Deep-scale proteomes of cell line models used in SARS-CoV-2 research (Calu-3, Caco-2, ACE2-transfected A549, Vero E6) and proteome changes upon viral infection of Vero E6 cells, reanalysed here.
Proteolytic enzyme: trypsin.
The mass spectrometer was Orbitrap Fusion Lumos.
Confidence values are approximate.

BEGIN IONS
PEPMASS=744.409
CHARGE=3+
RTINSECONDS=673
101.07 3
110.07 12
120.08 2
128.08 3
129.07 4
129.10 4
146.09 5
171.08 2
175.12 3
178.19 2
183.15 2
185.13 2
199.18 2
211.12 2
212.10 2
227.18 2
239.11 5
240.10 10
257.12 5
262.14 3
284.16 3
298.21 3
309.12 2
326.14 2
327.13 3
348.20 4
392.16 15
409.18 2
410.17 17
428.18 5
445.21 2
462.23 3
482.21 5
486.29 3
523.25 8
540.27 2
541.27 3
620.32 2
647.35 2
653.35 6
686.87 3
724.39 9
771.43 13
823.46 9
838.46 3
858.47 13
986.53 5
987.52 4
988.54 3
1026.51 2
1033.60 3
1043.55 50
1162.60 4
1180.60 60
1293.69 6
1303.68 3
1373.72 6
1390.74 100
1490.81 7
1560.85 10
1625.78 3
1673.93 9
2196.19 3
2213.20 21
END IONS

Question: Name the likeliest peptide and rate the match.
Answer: QQSTLIAVPLHGQSPLVTGER
Estimated confidence: 99%
Alternative assignments: none

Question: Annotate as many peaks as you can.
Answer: a1 101.07, immonium H 110.07, y1 175.12, IA internal 185.13, LI-CO internal 199.18, LI internal 227.18, b2-H2O 239.11, b2-NH3 240.10, b2 257.12, LIA internal 298.21, b3-H2O 326.14, b3-NH3 327.13, PLH internal 348.20, b4-NH3 428.18, b4 445.21, y4 462.23, b5-H2O 540.27, PLHGQS internal 620.32, y12²⁺ 647.35, y13-H2O²⁺ 686.87, b7-H2O 724.39, y7 771.43, b8-H2O 823.46, y8 858.47, y9 986.53, y10-NH3 1026.51, b10-H2O 1033.60, y10 1043.55, y11-H2O 1162.60, y11 1180.60, y12 1293.69, y13-NH3 1373.72, y13 1390.74, y15 1560.85, y16 1673.93

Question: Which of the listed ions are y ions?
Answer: y1, y4, y7, y8, y9, y10, y11, y12, y13, y15 and y16.